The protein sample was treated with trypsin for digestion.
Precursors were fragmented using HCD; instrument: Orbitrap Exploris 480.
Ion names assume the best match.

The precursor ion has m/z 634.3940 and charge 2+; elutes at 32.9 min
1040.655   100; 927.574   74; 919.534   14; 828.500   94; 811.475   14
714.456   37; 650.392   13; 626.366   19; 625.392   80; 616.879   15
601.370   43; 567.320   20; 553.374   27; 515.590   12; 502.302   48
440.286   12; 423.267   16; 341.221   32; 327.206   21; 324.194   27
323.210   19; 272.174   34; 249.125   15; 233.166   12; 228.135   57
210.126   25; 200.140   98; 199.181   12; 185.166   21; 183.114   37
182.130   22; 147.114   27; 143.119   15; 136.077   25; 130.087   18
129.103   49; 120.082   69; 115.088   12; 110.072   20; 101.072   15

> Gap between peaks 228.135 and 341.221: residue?
Gap 113.086: leucine or isoleucine (L/I), residue mass 113.084.

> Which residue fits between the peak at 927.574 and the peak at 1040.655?
A difference of 113.081 is observed; it matches leucine or isoleucine (L/I), residue mass 113.084.

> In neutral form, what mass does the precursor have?
Neutral mass: 1266.773 Da; formula: (m/z − 1.00728) × 2.

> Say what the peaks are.
147.11: y1
502.30: y5
601.37: y6
714.46: y7
828.50: y8
927.57: y9
1040.66: y10
228.14: b2
341.22: b3
440.29: b4
129.10: y1-H2O
130.09: y1-NH3
811.48: y8-NH3
210.13: b2-H2O
323.21: b3-H2O
324.19: b3-NH3
423.27: b4-NH3
650.39: b6-NH3
919.53: b9-H2O
101.07: a1
200.14: a2
625.39: precursor-H2O^2
327.21: int LVN

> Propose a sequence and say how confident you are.
QVLVNLVGNAIK
Assignment confidence: 99%
Alternatives: none close

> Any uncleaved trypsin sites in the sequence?
Count: 0.